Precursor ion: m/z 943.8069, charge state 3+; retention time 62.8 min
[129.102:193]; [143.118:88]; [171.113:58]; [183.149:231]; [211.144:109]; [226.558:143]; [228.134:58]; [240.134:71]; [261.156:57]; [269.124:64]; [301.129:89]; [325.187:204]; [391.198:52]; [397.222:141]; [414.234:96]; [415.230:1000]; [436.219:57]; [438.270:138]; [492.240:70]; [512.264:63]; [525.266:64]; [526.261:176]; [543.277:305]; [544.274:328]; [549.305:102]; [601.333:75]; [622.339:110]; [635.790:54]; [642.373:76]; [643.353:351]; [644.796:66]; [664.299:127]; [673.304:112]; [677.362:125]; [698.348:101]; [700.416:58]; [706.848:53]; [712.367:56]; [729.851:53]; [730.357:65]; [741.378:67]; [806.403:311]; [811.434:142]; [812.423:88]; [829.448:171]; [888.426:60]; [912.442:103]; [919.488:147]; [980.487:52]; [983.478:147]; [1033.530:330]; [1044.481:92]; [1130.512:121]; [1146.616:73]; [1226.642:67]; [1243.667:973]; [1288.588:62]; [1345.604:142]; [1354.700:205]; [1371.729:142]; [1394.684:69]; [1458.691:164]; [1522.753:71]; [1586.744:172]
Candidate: KEGVEPTGNAM[Oxidation]GTGIQPINLYVEPGNK
Certainty: 99%
Calculated monoisotopic mass: 2828.4015 Da | Error: -0.9 ppm | Explained intensity: 81% | Bond coverage: 17 of 26 | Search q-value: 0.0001 | Source protein: Zn-dependent protease-like protein (Ferpe_1908, H9UEL4) | Residues: 314-340 | Species: Fervidobacterium pennivorans
Annotated peaks: y1-H2O+ at 129.102, GI-CO internal at 143.118, GI internal at 171.113, PI-CO internal at 183.149, PI internal at 211.144, IN internal at 228.134, b2-H2O+ at 240.134, y2+ at 261.156, PGN internal at 269.124, PIN internal at 325.187, NLY internal at 391.198, y4-H2O+ at 397.222, b4+ at 414.234, y4+ at 415.230, PINL internal at 438.270, b10++ at 492.240, b5-H2O+ at 525.266, y5-H2O+ at 526.261, b5+ at 543.277, y5+ at 544.274, PINLY internal at 601.333, y11++ at 622.339, b13-H2O++ at 635.790, b13++ at 644.796, b14-H2O++ at 664.299, b14++ at 673.304, y12-H2O++ at 677.362, b15++ at 729.851, b15++ isotope at 730.357, b7+ at 741.378, y7+ at 806.403, b9+ at 912.442, y8+ at 919.488, b10+ at 983.478, y9+ at 1033.530, b11+ at 1130.512, y10+ at 1146.616, y11-NH3+ at 1226.642, y11+ at 1243.667, b13+ at 1288.588, b14+ at 1345.604, y12-NH3+ at 1354.700, y12+ at 1371.729, b15-CH4SO+ at 1394.684, b15+ at 1458.691, b16-CH4SO+ at 1522.753, b16+ at 1586.744

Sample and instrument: Sample source (organism): Fervidobacterium pennivorans DSM 9078. Recorded for this sample: strain: DSM 9078; genome: CP003260. Proteolysis: trypsin. Data were collected on Orbitrap Exploris 480.